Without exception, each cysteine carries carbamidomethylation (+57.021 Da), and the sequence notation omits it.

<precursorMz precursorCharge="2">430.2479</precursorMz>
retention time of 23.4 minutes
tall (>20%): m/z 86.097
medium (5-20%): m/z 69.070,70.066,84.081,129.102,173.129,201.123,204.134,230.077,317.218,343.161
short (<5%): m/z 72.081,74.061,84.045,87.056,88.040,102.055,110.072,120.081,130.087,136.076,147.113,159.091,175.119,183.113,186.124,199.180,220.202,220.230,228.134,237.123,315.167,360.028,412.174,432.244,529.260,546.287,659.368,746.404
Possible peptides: {"ISINDIGK": "99%"}
Modified residues: none
Precursor mass error: +0.2 ppm
Matched intensity: 80%
Backbone bonds with an ion: 7 of 7
Taxon: Plasmodium falciparum
Neutral mass: 858.481 Da
Residues whose order the peaks leave open: none
Fragment matches: 84.081 [immonium K-NH3], 86.097 [immonium L/I], 87.056 [immonium N], 88.040 [immonium D], 129.102 [y1-H2O], 130.087 [y1-NH3], 147.113 [y1], 173.129 [a2], 183.113 [b2-H2O], 186.124 [y2-H2O], 201.123 [b2], 204.134 [y2], 228.134 [int. IN], 230.077 [int. ND], 315.167 [int. SIN], 317.218 [y3], 343.161 [int. IND], 432.244 [y4], 529.260 [y5-NH3], 546.287 [y5], 659.368 [y6], 746.404 [y7]

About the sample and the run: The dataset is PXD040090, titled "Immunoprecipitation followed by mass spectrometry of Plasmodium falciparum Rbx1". Sample species: Plasmodium falciparum 3D7. Conditions of this sample: genotype: episomal PfRbx1-myc expression; treatment: Myc-Trap immunoprecipitation; extract: anti-Myc immunoprecipitate eluate. The proteins underwent trypsin digestion. Mass spectrometer Q Exactive HF, fragmentation HCD.